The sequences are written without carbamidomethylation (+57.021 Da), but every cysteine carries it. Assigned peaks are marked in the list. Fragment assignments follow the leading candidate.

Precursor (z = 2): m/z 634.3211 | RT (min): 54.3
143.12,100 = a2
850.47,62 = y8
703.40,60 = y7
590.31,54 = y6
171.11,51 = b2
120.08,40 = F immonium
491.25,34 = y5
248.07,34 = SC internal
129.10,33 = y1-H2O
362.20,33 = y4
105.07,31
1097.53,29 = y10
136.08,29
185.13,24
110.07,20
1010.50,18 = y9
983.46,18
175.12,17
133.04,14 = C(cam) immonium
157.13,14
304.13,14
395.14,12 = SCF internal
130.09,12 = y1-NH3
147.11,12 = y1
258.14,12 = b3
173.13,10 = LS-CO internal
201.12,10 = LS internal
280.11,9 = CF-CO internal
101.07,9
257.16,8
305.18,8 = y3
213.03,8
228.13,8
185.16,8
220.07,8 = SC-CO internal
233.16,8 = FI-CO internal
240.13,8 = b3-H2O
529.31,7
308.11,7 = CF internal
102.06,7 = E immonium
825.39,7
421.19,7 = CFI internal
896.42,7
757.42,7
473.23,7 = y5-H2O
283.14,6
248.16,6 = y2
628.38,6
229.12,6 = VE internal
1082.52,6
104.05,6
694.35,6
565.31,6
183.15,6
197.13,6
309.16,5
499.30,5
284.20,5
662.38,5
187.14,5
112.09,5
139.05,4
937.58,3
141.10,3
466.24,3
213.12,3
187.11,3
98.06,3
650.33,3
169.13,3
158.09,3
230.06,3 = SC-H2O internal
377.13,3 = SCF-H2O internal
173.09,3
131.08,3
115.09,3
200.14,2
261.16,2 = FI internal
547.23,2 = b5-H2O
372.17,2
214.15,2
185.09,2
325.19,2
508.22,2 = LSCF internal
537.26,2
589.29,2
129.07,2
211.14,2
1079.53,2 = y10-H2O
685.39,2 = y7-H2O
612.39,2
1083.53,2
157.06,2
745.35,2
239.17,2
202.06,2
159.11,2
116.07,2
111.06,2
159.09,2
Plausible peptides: {"GLSCFIVEGGTK": "99%"}
Modified residues: only the fixed ones; Elemental formula: C55H90N14O18S; Error: -0.1 ppm; Explained intensity: 65%; Taxon: Myxococcus xanthus; Precursor neutral mass: 1266.628 Da; Order not shown by the fragments: G1-L2

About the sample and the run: This sample is of Myxococcus xanthus DK 1622 origin. Recorded for this sample: strain: DK1622 derivative. Protease: trypsin. Measurements were performed with Q Exactive as the instrument.